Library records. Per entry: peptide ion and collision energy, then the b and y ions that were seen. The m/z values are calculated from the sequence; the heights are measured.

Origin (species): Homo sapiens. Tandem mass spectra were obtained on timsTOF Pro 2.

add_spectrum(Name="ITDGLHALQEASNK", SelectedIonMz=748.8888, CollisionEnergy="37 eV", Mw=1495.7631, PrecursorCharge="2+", m_z=np.array([997.506,637.330,860.447,789.410,348.188,419.225,500.271,1078.553,1282.639,676.326,387.187,821.452,548.267,1236.622,708.367,1149.590,1383.686,1167.612,1350.665,949.510]), height=np.array([100,95,76,73,67,66,60,57,55,50,48,45,45,44,40,34,30,24,24,22]), assignment=["y9","b6","y8","y7","y3","y4","b5","b10","y12","y6","b4","b8","y5","b12","b7","b11","y13","y11","b13","b9"])

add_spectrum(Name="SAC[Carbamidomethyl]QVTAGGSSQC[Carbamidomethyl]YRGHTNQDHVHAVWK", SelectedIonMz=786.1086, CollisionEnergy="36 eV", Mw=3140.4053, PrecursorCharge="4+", m_z=np.array([438.746,775.340,1298.597,546.234,832.362,319.107,447.166,1004.471,647.282,876.484,1068.501,640.357]), height=np.array([100,87,75,66,65,59,58,56,50,49,22,18]), assignment=["y7²⁺","b8","y23²⁺","b5","b9","b3","b4","y16²⁺","b6","y7","y17²⁺","y5"])

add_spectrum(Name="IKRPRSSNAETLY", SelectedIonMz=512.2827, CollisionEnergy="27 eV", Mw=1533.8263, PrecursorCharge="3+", m_z=np.array([677.383,620.841,570.318,505.796,398.287]), height=np.array([100,80,43,33,14]), assignment=["b12²⁺","b11²⁺","b10²⁺","b9²⁺","b3"])